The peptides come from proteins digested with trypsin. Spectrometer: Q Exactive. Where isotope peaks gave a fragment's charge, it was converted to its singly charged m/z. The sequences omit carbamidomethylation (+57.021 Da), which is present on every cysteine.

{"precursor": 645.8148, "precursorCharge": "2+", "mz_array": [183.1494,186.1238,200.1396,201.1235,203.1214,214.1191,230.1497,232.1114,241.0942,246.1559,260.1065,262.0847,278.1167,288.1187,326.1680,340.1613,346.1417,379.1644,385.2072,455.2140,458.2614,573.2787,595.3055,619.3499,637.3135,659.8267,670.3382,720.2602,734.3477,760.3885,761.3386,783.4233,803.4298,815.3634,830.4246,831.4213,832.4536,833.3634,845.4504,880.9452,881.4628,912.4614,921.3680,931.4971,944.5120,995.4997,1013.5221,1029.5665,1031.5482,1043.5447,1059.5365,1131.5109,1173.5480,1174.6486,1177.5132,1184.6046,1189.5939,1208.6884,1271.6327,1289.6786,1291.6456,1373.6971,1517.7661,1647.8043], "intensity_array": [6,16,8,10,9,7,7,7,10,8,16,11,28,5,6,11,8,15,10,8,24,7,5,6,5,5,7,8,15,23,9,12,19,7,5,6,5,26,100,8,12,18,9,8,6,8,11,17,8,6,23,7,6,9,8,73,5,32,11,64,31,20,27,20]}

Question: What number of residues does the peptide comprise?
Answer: Residues: 11.

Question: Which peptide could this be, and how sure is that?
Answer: TKDLPDLETCV
Confidence in the match: very high, 99%

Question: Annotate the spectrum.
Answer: 230.1497 b2 | 260.1065 y2-H2O | 278.1167 y2 | 379.1644 y3 | 458.2614 b4 | 637.3135 parent-NH3 2+ | 670.3382 b6 | 783.4233 b7 | 815.3634 y7-H2O | 833.3634 y7 | 912.4614 b8 | 995.4997 b9-H2O | 1013.5221 b9 | 1173.5480 b10 | 1189.5939 y10

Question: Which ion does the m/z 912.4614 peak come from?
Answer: That peak, m/z 912.4614, is b8: the first 8 residues (TKDLPDLE), charge 1+.